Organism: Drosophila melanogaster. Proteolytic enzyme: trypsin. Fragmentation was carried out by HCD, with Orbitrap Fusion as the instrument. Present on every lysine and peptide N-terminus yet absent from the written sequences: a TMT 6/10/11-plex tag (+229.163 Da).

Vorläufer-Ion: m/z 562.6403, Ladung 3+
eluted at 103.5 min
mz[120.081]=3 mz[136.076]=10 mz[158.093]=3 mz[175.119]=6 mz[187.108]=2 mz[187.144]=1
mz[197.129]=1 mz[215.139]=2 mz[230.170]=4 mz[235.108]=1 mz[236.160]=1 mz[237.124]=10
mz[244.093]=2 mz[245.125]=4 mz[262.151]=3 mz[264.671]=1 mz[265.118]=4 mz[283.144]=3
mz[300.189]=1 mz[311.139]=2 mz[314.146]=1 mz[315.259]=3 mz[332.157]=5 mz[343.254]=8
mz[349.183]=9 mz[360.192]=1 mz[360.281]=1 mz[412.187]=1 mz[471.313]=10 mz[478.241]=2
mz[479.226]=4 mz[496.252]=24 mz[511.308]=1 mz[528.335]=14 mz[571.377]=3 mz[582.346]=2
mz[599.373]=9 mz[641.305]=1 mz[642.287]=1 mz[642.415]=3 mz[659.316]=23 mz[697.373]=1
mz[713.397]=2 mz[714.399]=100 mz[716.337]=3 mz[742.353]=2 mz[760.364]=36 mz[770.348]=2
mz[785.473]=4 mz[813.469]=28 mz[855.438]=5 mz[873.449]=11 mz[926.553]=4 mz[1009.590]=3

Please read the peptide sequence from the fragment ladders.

Precursor: m/z 562.6403; charge: 3+; neutral mass: 1684.899 Da.

Start at 19.018 (water plus a proton) and follow the y series from the C-terminus:
y1 175.119: +156.101 = R
y2 262.151: +87.032 = S
y3 349.183: +87.032 = S
y4 496.252: +147.069 = F
y5 659.316: +163.064 = Y
y6 760.364: +101.048 = T
y7 873.449: +113.085 = L/I
Remaining mass between the last y ion and MH+: 812.46 = an unresolved gap

b ions, from the N-terminus, starting at a proton (1.007):
b1 343.254: +342.247 = L/I with the terminal +229.16
b2 471.313: +128.059 = Q
b3 528.335: +57.022 = G
b4 599.373: +71.038 = A
b5 714.399: +115.026 = D
b6 813.469: +99.070 = V
b7 926.553: +113.084 = L/I

The matched peptide is LQGADVLTYFSSR, calculated mass 1684.899 Da. Telling L from I takes more than these masses.

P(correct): 0.99
Fragment ions:
| m/z | ion |
|---|---|
| 120.081 | immonium F |
| 136.076 | immonium Y |
| 158.093 | y1-17 |
| 175.119 | y1 |
| 187.144 | LT-28 internal |
| 197.129 | LT-18 internal |
| 215.139 | LT internal |
| 230.170 | tag ion |
| 235.108 | FS internal |
| 237.124 | TY-28 internal |
| 244.093 | GAD internal |
| 245.125 | y2-17 |
| 262.151 | y2 |
| 265.118 | TY internal |
| 283.144 | YF-28 internal |
| 311.139 | YF internal |
| 315.259 | a1 |
| 332.157 | y3-17 |
| 343.254 | b1 |
| 349.183 | y3 |
| 412.187 | TYF internal |
| 471.313 | b2 |
| 478.241 | y4-18 |
| 479.226 | y4-17 |
| 496.252 | y4 |
| 511.308 | b3-17 |
| 528.335 | b3 |
| 571.377 | a4 |
| 582.346 | b4-17 |
| 599.373 | b4 |
| 641.305 | y5-18 |
| 642.287 | y5-17 |
| 659.316 | y5 |
| 697.373 | b5-17 |
| 714.399 | b5 |
| 742.353 | y6-18 |
| 760.364 | y6 |
| 785.473 | a6 |
| 813.469 | b6 |
| 855.438 | y7-18 |
| 873.449 | y7 |
| 926.553 | b7 |
| 1009.590 | b8-18 |